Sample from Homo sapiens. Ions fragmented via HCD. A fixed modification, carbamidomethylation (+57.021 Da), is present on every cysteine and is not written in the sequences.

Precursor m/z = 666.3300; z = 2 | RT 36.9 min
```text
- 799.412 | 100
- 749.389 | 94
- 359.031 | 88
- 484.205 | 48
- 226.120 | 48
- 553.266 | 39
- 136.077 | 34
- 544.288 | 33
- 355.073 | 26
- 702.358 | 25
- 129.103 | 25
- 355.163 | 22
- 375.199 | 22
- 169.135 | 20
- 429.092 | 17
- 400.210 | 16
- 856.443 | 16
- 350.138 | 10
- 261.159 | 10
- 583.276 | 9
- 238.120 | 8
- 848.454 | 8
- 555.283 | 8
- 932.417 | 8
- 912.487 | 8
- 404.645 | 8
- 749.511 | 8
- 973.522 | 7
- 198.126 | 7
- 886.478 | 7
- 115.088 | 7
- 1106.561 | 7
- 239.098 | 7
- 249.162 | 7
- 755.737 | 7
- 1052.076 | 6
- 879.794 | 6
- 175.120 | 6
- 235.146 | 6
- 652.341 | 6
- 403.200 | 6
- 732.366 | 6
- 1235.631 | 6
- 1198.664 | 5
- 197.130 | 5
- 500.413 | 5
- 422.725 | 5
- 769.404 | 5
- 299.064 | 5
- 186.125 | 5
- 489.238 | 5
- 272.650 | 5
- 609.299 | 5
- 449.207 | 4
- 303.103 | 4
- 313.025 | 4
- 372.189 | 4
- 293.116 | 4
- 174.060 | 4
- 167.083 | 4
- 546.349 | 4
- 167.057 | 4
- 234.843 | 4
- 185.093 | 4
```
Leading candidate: PQEEVPVYENK, probability 0.99
Modifications: none
Chemical formula: C59H90N14O21
Mass error: +3.7 ppm
Intensity explained: 42%
Cleavages seen: 7 of 10
Protein: Partner of Y14 and mago (PYM1, Q9BRP8)
Taxon: Homo sapiens
Precursor neutral mass: 1330.645 Da
Order not fixed by the main ion series: P1-Q2, Y8-E9, N10-K11
Explained peaks:
```text
- 799.412 | 100 = n/a
- 749.389 | 94 = y6
- 359.031 | 88 = n/a
- 484.205 | 48 = b4
- 226.120 | 48 = b2
- 553.266 | 39 = y4
- 136.077 | 34 = Imm-Y
- 544.288 | 33 = n/a
- 355.073 | 26 = n/a
- 702.358 | 25 = n/a
- 129.103 | 25 = y1-H2O
- 355.163 | 22 = b3
- 375.199 | 22 = y6 2+
- 169.135 | 20 = n/a
- 429.092 | 17 = n/a
- 400.210 | 16 = n/a
- 856.443 | 16 = n/a
- 350.138 | 10 = n/a
- 261.159 | 10 = y2
- 583.276 | 9 = b5
- 238.120 | 8 = n/a
- 848.454 | 8 = y7
- 555.283 | 8 = a5
- 932.417 | 8 = n/a
- 912.487 | 8 = n/a
- 404.645 | 8 = n/a
- 749.511 | 8 = n/a
- 973.522 | 7 = n/a
- 198.126 | 7 = a2
- 886.478 | 7 = n/a
- 115.088 | 7 = n/a
- 1106.561 | 7 = n/a
- 239.098 | 7 = n/a
- 249.162 | 7 = n/a
- 755.737 | 7 = n/a
- 1052.076 | 6 = n/a
- 879.794 | 6 = n/a
- 175.120 | 6 = n/a
- 235.146 | 6 = n/a
- 652.341 | 6 = y5
- 403.200 | 6 = n/a
- 732.366 | 6 = y6-NH3
- 1235.631 | 6 = n/a
- 1198.664 | 5 = n/a
- 197.130 | 5 = n/a
- 500.413 | 5 = n/a
- 422.725 | 5 = n/a
- 769.404 | 5 = n/a
- 299.064 | 5 = n/a
- 186.125 | 5 = n/a
- 489.238 | 5 = PVYE internal
- 272.650 | 5 = n/a
- 609.299 | 5 = y10-NH3 2+
- 449.207 | 4 = n/a
- 303.103 | 4 = n/a
- 313.025 | 4 = n/a
- 372.189 | 4 = y3-H2O
- 293.116 | 4 = n/a
- 174.060 | 4 = n/a
- 167.083 | 4 = n/a
- 546.349 | 4 = n/a
- 167.057 | 4 = n/a
- 234.843 | 4 = n/a
- 185.093 | 4 = n/a
```